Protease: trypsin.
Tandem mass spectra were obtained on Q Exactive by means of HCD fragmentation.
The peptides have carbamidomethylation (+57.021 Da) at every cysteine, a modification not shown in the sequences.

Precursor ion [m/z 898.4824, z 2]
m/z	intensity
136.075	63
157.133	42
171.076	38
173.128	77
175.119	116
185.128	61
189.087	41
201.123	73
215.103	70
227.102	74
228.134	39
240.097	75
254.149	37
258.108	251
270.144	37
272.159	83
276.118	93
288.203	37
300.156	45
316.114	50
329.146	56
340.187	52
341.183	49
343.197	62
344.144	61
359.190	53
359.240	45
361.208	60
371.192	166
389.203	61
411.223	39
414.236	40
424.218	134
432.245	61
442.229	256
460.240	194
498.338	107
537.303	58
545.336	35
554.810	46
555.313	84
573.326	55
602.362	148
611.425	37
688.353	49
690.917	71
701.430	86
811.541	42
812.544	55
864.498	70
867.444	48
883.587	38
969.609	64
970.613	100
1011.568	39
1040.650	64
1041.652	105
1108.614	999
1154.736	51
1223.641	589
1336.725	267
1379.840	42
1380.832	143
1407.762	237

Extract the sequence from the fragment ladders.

The neutral mass is 1794.950 Da for the 2+ precursor at m/z 898.4824.

The y-ion series, read from the C-terminus, with a start of 19.018 (water plus a proton):
y1 175.119: +156.101 = R
y2 288.203: +113.084 = L/I
y3 359.240: +71.037 = A
y 545.336: +186.096 = a gap, perhaps W, or S + V
y 602.362: +57.026 = G
y 701.430: +99.068 = V
y 864.498: +163.068 = Y
y 1011.568: +147.070 = F
y 1108.614: +97.046 = P
y 1223.641: +115.027 = D
y 1336.725: +113.084 = L/I
y 1407.762: +71.037 = A
Delta mass, final y ion to intact peptide (MH+): 388.20 = a gap that this step does not resolve

Take a proton (1.007) as the start and read the b series from the N-terminus:
b2 189.087: +188.080 = a gap, perhaps G + M, or S + T
b3 276.118: +87.031 = S
b4 389.203: +113.085 = L/I
b5 460.240: +71.037 = A
b6 573.326: +113.086 = L/I
b7 688.353: +115.027 = D

That gives <188.080>SLALDPFYVG<186.096>ALR; these steps do not settle the rest. Any L could be I.

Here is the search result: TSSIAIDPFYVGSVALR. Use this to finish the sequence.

TS accounts for the 188.080 gap (calc. 188.080).
SV accounts for the 186.096 gap (calc. 186.100).
Calculated mass 1794.952 Da; observed 1794.950 Da.

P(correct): 0.99
Fragment annotation:
ion	m/z
y10	1108.61
y11	1223.64
y12	1336.73
b5-18	442.23
b3-18	258.11
y13	1407.76
b5	460.24
b4-18	371.19
y6	602.36
y1	175.12
b3	276.12
y7	701.43
b6-18	555.31
SIA internal	272.16
SI-28 internal	173.13
SI internal	201.12
y8	864.50
Y immonium	136.08
VGSV internal	343.20
IA internal	185.13
a5	432.25
b4	389.20
a4	361.21
b6	573.33
SSIA internal	359.19
b7	688.35
y10^2	554.81
y3	359.24
AID internal	300.16
IA-28 internal	157.13
b2	189.09
y9	1011.57
b2-18	171.08
y2	288.20
SIA-18 internal	254.15
y5	545.34